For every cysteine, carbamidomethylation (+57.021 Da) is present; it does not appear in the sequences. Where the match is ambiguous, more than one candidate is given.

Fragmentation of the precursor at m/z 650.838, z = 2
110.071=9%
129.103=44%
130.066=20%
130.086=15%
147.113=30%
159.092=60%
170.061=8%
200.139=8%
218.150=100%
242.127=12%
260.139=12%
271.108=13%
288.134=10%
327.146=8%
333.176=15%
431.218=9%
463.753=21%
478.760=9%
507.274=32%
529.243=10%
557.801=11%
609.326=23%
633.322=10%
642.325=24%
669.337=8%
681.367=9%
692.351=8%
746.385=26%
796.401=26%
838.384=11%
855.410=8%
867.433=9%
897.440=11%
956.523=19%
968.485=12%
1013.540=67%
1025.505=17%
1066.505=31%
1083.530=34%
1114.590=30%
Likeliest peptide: WTGPLHYIDAK (prob. 0.99)
PTMs: none | Explained intensity: 74% | Protein: Nuclease S1 (SMACR_01596, A0A8S8ZWP7) | Location: 75-85 | Species: Sordaria macrospora | Precursor neutral mass: 1299.661 Da | Order not fixed by the main ion series: P4-L5
Marked peaks: imm(H) at 110.07; y1-H2O at 129.10; y1-NH3 at 130.09; y1 at 147.11; imm(W) at 159.09; y2-H2O at 200.14; y2 at 218.15; a2 at 260.14; b2 at 288.13; b3-H2O at 327.15; y3 at 333.18; y8++ at 478.76; y9++ at 507.27; int HYID at 529.24; y10++ at 557.80; y5 at 609.33; precursor-NH3++ at 642.33; b6 at 692.35; y6 at 746.39; b7 at 855.41; y8 at 956.52; b8 at 968.49; y9 at 1013.54; b9 at 1083.53; y10 at 1114.59

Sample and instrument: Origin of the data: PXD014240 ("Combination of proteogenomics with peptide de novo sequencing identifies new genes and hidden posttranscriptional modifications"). The sample was sourced from Sordaria macrospora. Experimental condition: strain: R19027 (wild type); genotype: wild type; genome: PRJNA391581; material: mycelium; time: 7 days; medium: BMM liquid medium; method: trypsin digestion, pH 8. Digestion: trypsin.